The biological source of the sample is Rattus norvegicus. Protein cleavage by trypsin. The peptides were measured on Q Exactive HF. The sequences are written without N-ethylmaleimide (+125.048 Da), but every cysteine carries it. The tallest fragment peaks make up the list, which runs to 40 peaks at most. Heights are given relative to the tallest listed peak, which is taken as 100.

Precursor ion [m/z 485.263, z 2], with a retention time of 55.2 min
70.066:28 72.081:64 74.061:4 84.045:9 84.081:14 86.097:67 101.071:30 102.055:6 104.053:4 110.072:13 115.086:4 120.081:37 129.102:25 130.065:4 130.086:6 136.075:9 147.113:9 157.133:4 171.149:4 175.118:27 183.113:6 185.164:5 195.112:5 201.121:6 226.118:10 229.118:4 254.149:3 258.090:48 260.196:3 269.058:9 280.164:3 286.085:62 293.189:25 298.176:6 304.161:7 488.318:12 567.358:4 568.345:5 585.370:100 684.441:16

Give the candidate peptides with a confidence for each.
{"GCVPSLIR": "99%"}

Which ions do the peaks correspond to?
70.066,imm P
72.081,imm V
86.097,imm L/I
175.118,y1
183.113,int SL-H2O
201.121,int SL
258.090,a2
280.164,int PSL-H2O
286.085,b2
293.189,y5++
298.176,int PSL
488.318,y4
567.358,y5-H2O
568.345,y5-NH3
585.370,y5
684.441,y6

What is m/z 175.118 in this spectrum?
For m/z 175.118, the assignment is y1: the last residue (R), charge 1+.